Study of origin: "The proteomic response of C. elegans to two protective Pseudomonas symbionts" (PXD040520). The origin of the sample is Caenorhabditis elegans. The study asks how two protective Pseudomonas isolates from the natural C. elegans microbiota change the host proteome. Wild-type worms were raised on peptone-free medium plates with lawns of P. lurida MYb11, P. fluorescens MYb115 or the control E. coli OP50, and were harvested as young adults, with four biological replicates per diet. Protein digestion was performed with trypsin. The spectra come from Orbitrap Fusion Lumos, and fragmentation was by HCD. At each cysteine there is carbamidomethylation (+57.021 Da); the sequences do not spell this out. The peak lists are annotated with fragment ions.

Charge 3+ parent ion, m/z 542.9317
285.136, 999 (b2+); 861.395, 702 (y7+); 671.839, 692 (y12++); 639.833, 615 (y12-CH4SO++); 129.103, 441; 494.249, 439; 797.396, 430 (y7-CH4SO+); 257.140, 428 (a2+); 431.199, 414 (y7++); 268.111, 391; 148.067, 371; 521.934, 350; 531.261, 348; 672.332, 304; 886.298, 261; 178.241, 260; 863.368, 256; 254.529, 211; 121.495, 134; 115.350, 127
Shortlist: {"FHGPQAKPQQEM(ox)GR": 0.60}
Neutral mass: 1625.773 Da